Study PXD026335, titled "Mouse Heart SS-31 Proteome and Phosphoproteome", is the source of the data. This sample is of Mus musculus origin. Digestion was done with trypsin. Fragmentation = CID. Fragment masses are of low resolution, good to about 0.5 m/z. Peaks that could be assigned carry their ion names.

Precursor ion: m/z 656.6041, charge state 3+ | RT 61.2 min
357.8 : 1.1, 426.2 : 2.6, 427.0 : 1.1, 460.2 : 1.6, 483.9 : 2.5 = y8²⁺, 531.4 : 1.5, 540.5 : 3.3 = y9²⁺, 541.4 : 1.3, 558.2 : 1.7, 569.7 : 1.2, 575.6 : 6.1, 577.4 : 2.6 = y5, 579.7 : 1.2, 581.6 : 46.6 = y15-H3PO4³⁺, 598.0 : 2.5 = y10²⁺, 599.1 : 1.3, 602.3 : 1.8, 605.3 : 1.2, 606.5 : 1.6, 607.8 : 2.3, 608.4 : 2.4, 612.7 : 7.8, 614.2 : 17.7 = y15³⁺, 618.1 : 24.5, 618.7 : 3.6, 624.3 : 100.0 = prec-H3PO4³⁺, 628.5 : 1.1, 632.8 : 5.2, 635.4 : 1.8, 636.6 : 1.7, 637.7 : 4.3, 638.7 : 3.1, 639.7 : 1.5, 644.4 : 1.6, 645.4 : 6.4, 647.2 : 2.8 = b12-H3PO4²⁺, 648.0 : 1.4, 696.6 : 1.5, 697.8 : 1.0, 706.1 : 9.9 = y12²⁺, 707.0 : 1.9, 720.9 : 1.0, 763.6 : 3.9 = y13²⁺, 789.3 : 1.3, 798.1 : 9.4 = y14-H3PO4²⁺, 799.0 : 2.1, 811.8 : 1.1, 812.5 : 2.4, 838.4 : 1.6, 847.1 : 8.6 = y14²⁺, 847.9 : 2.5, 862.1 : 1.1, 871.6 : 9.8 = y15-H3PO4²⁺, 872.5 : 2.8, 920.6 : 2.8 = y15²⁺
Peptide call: GAFS(ph)DSEDIDHHSLMAR
Confidence: 95%
PTMs: phosphorylation on S4
Elemental formula: C78H119N24O32PS
Monoisotopic mass: 1966.7881 Da
Precursor mass error: +1.2 ppm
Intensity explained: 66%
Cleavages seen: 8 of 16
Precursor neutral mass: 1966.790 Da